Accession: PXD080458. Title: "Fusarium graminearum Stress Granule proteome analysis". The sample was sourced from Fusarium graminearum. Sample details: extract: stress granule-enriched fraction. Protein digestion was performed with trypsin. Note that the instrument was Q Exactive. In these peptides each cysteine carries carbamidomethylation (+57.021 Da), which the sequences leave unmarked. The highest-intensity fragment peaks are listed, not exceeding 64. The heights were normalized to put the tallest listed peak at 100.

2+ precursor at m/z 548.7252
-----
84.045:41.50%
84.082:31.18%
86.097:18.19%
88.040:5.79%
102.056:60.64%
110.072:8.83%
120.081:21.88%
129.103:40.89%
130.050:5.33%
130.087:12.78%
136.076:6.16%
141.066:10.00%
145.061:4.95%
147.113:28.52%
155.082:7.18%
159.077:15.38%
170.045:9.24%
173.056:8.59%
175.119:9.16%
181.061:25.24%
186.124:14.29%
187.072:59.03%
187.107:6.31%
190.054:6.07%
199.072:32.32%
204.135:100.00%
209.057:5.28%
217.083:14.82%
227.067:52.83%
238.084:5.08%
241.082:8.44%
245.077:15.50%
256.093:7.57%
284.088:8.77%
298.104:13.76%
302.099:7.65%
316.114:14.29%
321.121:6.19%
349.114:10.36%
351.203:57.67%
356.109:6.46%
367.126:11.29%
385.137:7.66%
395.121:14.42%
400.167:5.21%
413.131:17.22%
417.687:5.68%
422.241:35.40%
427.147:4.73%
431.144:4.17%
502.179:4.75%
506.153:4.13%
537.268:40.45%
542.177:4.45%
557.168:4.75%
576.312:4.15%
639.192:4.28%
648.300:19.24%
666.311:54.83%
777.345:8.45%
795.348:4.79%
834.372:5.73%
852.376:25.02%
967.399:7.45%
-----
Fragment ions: 147.113 y(1) +K; 204.135 y(2) +G; 351.203 y(3) +F; 422.241 y(4) +A; 537.268 y(5) +D; 666.311 y(6) +E; 795.348 y(7) +E; 852.376 y(8) +G; 967.399 y(9) +D; 245.077 b(2) +ED; 302.099 b(3) +G; 431.144 b(4) +E; 129.103 y(1)-H2O; 130.087 y(1)-NH3; 186.124 y(2)-H2O; 187.107 y(2)-NH3; 648.300 y(6)-H2O; 777.345 y(7)-H2O; 834.372 y(8)-H2O; 417.687 y(8)-H2O 2+; 227.067 b(2)-H2O; 284.088 b(3)-H2O; 413.131 b(4)-H2O; 542.177 b(5)-H2O; 102.056 a(1); 217.083 a(2); 145.061 int(DG-CO); 159.077 int(GE-CO); 173.056 int(DG); 187.072 int(GE); 298.104 int(GEE-H2O); 316.114 int(GEE); 84.045 imm. E-H2O; 84.082 imm. K-NH3; 88.040 imm. D; 120.081 imm. F
Possible identities:
1. EDGEEDAFGK (almost certain)
Modified residues: none; Monoisotopic mass: 1095.4356 Da; Mass error: +0.2 ppm; Intensity explained: 78%; Bonds covered: 9 of 9; Protein: Thiamine pyrophosphokinase (FUG_LOCUS477699, A0A2H3H960); Species: Gibberella zeae; Order taken from the database: none